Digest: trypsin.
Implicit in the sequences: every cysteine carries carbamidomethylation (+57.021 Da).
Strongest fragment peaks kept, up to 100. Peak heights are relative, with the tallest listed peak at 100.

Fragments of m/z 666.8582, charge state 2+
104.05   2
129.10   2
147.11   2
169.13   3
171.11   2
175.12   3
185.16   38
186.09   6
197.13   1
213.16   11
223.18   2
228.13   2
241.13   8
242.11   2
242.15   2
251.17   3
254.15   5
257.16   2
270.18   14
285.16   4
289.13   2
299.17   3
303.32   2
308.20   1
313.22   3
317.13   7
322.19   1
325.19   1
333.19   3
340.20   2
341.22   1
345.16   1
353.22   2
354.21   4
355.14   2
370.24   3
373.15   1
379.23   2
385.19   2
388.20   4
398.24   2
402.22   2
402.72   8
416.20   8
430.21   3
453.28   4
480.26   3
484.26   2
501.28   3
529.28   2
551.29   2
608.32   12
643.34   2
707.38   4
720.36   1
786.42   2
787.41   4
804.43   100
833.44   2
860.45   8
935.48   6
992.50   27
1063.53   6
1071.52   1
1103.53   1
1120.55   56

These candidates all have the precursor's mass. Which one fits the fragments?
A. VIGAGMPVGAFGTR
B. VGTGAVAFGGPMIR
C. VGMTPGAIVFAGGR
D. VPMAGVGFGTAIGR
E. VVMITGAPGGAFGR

Answer: A, VIGAGMPVGAFGTR. Matched b and y ions: 17 for A, 1 for B, 1 for C, 2 for D and 1 for E.

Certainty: 0.99
Marked peaks: 104.05: M immonium, 169.13: int PV-CO, 171.11: int IG, 175.12: y1, 185.16: a2, 186.09: int GAG, 197.13: int PV, 213.16: b2, 228.13: int VGA, 242.15: int IGA, 254.15: int PVG, 270.18: b3, 299.17: int IGAG, 313.22: a4, 317.13: int GAGM, 325.19: int PVGA, 333.19: y3, 341.22: b4, 370.24: a5, 385.19: int GMPV, 398.24: b5, 402.72: y8++, 480.26: y4, 501.28: a6, 529.28: b6, 551.29: y5, 608.32: y6, 707.38: y7, 786.42: y8-H2O, 787.41: y8-NH3, 804.43: y8, 935.48: y9, 992.50: y10, 1063.53: y11, 1103.53: y12-NH3, 1120.55: y12